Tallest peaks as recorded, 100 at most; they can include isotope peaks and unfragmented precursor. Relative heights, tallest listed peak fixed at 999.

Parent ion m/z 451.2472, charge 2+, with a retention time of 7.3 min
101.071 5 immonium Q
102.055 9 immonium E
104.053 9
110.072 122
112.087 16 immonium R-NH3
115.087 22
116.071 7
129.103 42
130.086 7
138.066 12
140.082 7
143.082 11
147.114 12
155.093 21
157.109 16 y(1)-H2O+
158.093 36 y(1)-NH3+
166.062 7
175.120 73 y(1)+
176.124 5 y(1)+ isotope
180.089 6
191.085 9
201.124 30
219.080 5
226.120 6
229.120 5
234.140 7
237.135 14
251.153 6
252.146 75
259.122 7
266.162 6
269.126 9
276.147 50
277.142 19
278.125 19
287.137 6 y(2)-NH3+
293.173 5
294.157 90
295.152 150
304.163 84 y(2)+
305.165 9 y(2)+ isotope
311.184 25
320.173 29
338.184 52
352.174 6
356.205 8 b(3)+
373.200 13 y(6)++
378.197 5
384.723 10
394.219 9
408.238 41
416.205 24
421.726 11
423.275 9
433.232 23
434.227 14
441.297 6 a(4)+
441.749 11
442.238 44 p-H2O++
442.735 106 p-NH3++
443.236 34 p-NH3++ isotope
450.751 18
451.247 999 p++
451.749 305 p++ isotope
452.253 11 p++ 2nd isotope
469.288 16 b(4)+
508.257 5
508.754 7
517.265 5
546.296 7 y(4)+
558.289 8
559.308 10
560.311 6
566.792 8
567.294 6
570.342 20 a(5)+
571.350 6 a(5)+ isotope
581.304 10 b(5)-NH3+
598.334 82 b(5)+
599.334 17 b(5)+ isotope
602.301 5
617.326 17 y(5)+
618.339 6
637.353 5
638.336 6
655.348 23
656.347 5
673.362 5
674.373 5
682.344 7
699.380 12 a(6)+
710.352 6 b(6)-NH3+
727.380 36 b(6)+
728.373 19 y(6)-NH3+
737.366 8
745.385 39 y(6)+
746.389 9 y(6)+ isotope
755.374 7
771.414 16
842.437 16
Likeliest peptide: RQALEER
Estimated confidence: very high, 99%
Next best: none in contention
Modified residues: none
Molecular formula: C36H64N14O13
Calculated monoisotopic mass: 900.4777 Da
Mass error: +2.3 ppm
Explained intensity: 62%
Bonds covered: 6 of 6
Order taken from the database: none

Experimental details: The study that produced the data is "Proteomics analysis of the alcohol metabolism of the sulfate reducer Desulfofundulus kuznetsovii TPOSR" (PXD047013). Taxonomy: Desulfofundulus sp. TPOSR. Sample details: strain: TPOSR (DSM 110707); genome: GCF_011393055.1; material: cells; treatment: lactate (20 mM) as electron donor; time: mid-exponential phase. The protein sample was treated with trypsin for digestion. The mass spectrometer used was Orbitrap Exploris 480, with HCD as the fragmentation method.